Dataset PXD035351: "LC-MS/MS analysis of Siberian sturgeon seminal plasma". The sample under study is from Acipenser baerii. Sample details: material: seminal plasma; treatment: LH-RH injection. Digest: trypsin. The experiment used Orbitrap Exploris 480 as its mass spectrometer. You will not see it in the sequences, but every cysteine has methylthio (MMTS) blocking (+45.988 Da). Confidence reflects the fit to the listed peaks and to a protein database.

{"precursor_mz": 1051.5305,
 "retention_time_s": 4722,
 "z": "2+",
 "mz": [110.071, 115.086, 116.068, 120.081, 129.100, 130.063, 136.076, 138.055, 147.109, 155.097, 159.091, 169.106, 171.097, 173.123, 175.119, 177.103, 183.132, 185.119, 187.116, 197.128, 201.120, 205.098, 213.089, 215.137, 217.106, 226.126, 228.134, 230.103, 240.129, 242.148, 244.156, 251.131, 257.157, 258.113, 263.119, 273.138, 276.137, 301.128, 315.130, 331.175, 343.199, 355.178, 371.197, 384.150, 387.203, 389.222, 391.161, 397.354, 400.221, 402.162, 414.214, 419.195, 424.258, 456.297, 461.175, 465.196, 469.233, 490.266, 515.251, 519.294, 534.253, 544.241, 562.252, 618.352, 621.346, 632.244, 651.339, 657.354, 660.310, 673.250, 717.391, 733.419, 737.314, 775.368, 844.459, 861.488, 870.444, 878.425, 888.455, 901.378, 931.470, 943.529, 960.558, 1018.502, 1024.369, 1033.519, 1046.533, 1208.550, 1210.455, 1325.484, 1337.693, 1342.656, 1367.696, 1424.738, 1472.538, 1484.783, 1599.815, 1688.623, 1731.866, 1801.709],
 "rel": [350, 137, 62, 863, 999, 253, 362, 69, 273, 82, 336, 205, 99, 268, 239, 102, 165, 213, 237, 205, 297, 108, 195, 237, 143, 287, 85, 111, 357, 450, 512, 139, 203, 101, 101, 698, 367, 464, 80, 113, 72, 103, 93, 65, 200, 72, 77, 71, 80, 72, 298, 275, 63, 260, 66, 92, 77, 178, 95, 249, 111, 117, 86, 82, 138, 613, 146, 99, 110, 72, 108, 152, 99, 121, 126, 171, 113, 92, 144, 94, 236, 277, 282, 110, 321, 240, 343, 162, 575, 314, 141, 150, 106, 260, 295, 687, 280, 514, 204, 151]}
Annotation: 519.294: y4, 733.419: y6 +TL, 861.488: y7 +Q, 960.558: y8 +V, 1337.693: y11 +DYV, 1424.738: y12 +S, 1731.866: y15 +GSY, 242.148: b3 +GAI, 371.197: b4 +E, 515.251: b6 +GS, 844.459: y7-NH3, 943.529: y8-NH3, 660.310: b7-H2O, 343.199: a4, 120.081: Imm-F, 136.076: Imm-Y
Assignment: GAIEGSYSDYVVQTLFQKP [99%]
Mods: none
Molecular formula: C96H144N22O31
Theoretical neutral mass: 2101.0368 Da
Intensity explained: 18%
Cleavages seen: 9 of 18
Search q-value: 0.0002
Residues the ladder does not order: G1-I3, G5-S6, D9-V11, T14-L15, F16-P19
Probably co-isolated: NWLTDFDWNYDGNHCR (2+, m/z 1051.42): 175.119: y1, 301.128: b2, 414.214: b3, 461.175: y3, 632.244: y5, 1024.369: y8, 1210.455: y9, 1325.484: y10, 1688.623: y13, 1801.709: y14